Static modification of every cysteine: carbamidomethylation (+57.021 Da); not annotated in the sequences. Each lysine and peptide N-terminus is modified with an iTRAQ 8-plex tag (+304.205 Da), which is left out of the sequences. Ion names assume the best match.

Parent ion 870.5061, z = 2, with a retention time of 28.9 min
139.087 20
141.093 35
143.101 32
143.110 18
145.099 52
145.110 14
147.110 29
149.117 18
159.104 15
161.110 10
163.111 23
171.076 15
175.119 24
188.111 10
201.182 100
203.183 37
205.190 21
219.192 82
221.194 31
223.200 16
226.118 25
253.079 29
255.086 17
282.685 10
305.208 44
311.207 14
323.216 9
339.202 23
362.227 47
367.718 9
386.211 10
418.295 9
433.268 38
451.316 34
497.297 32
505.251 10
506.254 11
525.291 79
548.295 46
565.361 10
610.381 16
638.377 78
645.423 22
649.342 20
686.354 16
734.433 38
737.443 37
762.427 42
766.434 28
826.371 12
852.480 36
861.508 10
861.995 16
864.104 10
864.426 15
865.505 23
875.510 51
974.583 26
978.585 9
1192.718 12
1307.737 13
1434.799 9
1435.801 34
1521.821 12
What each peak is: 451.316 is y1 +K, 565.361 is y2 +N, 766.434 is y4 +SN, 865.505 is y5 +V, 978.585 is y6 +I, 1192.718 is y8 +TL, 1307.737 is y9 +D, 433.268 is b1 +Q, 548.295 is b2 +D, 649.342 is b3 +T, 762.427 is b4 +L, 875.510 is b5 +I, 974.583 is b6 +V, 734.433 is a4, 861.508 is parent-H2O^2+, 861.995 is parent-NH3^2+
Peptide call: QDTLIVSNNK (confidence 0.99)
Modifications: only the fixed ones
Share of listed intensity explained: 25%
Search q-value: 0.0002
Source protein: FACT complex subunit (C7M84_018023, A0A3R7P8T5)
Precursor neutral mass: 1738.998 Da

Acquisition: Biological source: Penaeus vannamei. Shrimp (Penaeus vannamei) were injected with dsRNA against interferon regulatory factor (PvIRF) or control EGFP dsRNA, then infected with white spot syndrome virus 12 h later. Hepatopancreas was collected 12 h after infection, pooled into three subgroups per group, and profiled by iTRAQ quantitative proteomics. The sample: material: hepatopancreas; treatment: white spot syndrome virus infection; time: 12 h post infection. The proteins were cleaved with trypsin. Instrument: Q Exactive HF.